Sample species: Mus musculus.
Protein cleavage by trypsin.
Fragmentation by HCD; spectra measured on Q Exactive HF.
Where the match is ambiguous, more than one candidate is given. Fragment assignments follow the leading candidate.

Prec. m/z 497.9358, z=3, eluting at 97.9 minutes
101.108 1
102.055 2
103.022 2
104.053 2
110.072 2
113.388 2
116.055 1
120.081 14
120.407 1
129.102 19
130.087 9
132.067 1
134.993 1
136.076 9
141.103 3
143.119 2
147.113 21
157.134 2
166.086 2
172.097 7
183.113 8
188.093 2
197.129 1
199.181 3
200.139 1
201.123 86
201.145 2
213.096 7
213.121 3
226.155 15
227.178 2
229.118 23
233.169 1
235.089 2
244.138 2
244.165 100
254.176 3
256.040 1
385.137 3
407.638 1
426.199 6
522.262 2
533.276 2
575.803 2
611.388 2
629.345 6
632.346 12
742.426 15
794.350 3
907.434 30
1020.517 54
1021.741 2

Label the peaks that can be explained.
m/z 147.113: y1 +K
m/z 244.165: y2 +P
m/z 522.262: y4 +YD
m/z 575.803: y9++
m/z 632.346: y10++ +I
m/z 229.118: b2 +DL
m/z 611.388: b5 +ILR
m/z 742.426: b6 +M
m/z 129.102: y1-H2O
m/z 130.087: y1-NH3
m/z 226.155: y2-H2O
m/z 201.123: a2
m/z 101.108: imm(K)
m/z 104.053: imm(M)
m/z 136.076: imm(Y)

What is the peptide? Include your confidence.
#1 DLILRMLDYDPK | 99%

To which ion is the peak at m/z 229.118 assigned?
The annotation at m/z 229.118 is b2, which stands for the first 2 residues (DL), charge 1+.

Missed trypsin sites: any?
1; cleavage was missed after R5.